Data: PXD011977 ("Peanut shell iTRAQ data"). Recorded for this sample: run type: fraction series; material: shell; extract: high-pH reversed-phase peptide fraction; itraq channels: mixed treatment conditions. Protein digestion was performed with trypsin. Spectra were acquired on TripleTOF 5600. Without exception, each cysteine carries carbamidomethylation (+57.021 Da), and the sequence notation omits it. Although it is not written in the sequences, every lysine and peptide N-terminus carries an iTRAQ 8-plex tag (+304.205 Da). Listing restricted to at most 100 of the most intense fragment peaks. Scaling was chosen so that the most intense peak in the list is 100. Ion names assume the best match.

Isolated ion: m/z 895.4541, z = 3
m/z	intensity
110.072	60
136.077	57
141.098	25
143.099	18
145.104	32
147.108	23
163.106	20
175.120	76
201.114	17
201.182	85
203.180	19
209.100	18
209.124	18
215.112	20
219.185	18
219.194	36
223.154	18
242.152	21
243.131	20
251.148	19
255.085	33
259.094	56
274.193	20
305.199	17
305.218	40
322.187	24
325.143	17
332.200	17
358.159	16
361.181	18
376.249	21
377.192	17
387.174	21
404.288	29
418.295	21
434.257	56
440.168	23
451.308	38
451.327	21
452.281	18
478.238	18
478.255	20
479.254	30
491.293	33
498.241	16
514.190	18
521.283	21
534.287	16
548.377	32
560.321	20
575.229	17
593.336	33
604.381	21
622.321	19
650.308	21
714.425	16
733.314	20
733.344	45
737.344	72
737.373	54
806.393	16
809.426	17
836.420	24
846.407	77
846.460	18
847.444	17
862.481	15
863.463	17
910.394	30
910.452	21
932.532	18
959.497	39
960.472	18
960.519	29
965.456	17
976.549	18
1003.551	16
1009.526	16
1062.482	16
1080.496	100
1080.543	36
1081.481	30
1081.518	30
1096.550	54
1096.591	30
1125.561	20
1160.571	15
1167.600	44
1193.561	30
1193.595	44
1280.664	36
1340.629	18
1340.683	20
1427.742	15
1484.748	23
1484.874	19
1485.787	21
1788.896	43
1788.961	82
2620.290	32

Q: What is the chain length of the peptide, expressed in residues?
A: The peptide has 21 residues.

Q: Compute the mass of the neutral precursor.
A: By the relation M = (m/z − 1.00728) × 3, M is 2683.340 Da.

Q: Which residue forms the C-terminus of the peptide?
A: The residue is arginine (R).

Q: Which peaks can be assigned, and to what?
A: 1080.496 b7; 846.407 y8-CH4SO; 175.120 y1; 110.072 immonium H; 434.257 b1; 737.373 b4; 1096.550 y10-CH4SO; 1193.595 b8; 959.497 y9-CH4SO; 1280.664 y12-CH4SO; 910.394 y8; 836.420 b5; 521.283 b2; 622.321 b3; 478.238 y4; 1340.629 b9; 377.192 y3; 965.456 b6; 1062.482 b7-H2O; 1427.742 y13-CH4SO; 1160.571 y10

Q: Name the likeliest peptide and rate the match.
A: ESTDVEDLFIAHIIGM(+15.99)DTMAR [98%]

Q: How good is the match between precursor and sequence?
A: By calculation the m/z is 895.4453, which means an error of +9.9 ppm.